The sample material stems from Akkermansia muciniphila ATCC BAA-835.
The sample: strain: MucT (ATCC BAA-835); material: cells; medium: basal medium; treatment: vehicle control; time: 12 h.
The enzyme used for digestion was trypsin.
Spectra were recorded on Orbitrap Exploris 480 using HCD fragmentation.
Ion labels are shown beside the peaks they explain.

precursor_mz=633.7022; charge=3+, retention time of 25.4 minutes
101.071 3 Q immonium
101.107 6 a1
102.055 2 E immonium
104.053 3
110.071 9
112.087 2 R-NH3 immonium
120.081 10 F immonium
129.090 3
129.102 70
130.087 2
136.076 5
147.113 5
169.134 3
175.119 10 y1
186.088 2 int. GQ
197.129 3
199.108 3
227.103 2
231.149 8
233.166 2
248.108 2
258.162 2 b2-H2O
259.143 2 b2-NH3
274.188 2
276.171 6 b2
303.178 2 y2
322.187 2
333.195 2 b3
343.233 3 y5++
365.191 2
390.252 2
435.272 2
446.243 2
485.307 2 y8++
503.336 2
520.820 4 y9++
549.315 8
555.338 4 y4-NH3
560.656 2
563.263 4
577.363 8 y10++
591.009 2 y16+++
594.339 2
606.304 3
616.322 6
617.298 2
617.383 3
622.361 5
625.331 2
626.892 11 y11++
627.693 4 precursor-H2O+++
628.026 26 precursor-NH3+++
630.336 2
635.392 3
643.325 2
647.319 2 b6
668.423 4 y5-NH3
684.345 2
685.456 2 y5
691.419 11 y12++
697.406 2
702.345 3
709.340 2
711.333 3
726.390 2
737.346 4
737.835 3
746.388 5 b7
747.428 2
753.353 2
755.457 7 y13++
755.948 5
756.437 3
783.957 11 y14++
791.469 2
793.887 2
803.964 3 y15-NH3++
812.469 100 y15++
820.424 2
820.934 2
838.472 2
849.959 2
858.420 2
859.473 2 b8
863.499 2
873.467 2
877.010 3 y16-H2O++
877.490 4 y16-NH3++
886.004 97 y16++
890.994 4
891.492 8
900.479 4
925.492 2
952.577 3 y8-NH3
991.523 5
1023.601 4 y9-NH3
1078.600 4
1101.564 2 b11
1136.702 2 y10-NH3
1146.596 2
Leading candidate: KFGGQEVIAGNIIIRQR
Probability: 99%
Elemental formula: C84H143N27O23; Calculated monoisotopic mass: 1898.0850 Da; Precursor error: -0.1 ppm; Protein: Large ribosomal subunit protein bL27 (rpmA, B2UNV3); Species: Akkermansia muciniphila; Precursor neutral mass: 1898.085 Da; Order not fixed by the main ion series: G10-N11, I13-R15